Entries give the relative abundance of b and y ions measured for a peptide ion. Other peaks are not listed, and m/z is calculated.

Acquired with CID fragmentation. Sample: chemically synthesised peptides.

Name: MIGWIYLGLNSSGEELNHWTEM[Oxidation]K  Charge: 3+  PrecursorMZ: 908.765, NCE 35
302.153:2 b3
488.233:7 b4
601.317:7 b5
602.277:2 y9²⁺
695.309:3 y11²⁺
710.318:2 y5
738.825:3 y12²⁺
764.380:7 b6
782.341:4 y13²⁺
839.362:11 y14²⁺
847.377:2 y6
877.464:16 b7
895.904:8 y15²⁺
924.415:42 y16²⁺
934.486:2 b8
961.420:1 y7
980.957:27 y17²⁺
1047.570:2 b9
1062.489:88 y18²⁺
1101.028:1 b19²⁺
1119.031:100 y19²⁺
1161.613:2 b10
1212.070:12 y20²⁺
1240.581:73 y21²⁺
1289.591:2 b22²⁺
1297.123:2 y22²⁺
1332.589:4 y10

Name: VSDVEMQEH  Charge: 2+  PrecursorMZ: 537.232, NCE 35
156.077:1 y1
187.108:19 b2
285.119:8 y2
302.135:30 b3
386.668:3 y6²⁺
401.203:29 b4
413.178:20 y3
444.182:9 y7²⁺
487.698:11 y8²⁺
530.246:10 b5
544.218:29 y4
661.286:10 b6
673.261:100 y5
772.329:29 y6
789.345:4 b7
887.356:70 y7
918.387:4 b8
974.388:23 y8

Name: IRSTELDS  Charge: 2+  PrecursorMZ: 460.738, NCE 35
221.077:17 y2
229.640:6 b4²⁺
270.192:5 b2
334.161:6 y3
350.703:5 b6²⁺
357.224:2 b3
404.196:1 y7²⁺
408.217:100 b7²⁺
587.315:19 b5
651.283:3 y6
700.399:37 b6
815.426:29 b7